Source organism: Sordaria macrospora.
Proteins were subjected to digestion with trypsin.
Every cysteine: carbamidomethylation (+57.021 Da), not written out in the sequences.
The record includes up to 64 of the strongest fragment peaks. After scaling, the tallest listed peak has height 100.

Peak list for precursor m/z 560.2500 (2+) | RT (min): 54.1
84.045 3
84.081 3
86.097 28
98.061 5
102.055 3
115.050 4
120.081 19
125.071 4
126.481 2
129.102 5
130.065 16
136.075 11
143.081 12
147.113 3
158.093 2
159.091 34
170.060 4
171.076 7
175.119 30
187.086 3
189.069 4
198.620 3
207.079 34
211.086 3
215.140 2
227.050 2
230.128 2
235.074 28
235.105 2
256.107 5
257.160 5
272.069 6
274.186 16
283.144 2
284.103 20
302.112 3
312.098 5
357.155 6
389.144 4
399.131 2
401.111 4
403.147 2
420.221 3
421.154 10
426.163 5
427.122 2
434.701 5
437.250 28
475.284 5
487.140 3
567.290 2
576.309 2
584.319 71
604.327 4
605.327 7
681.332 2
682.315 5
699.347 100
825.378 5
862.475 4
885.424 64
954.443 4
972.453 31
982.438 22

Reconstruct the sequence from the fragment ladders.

Given a precursor m/z of 560.2500 and a charge of 2+, the neutral mass equals 1118.485 Da.

From the C-terminus, the y series, with water plus one proton (19.018) as its origin:
y1 175.119: +156.101 = R
y2 274.186: +99.067 = V
y3 437.250: +163.064 = Y
y4 584.319: +147.069 = F
y5 699.347: +115.028 = D
y6 885.424: +186.077 = W
y7 972.453: +87.029 = S
MH+ exceeds the last y ion by 147.04, corresponding to M(+15.99)

Start at 1.007 (a proton) and follow the b series from the N-terminus:
b2 235.074: +234.067 = tentatively M(+15.99) + S, order unknown
b3 421.154: +186.080 = W

Result: M(ox)SWDFYVR, 1118.486 Da (calculated).

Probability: 99%
Peak assignments:
ion	m/z
y1	175.119
y2	274.186
y3	437.250
y4	584.319
y5	699.347
y6	885.424
y7	972.453
b2	235.074
b3	421.154
y1-17	158.093
y2-17	257.160
y3-17	420.221
y4-17	567.290
y5-18	681.332
y5-17	682.315
y6-17^2+	434.701
y7-18	954.443
b2-64	171.076
b3-64	357.155
b3-18	403.147
a2	207.079
internal-WD	302.112
internal-SWD	389.144
internal-DFY	426.163
immonium F	120.081
immonium Y	136.075
immonium W	159.091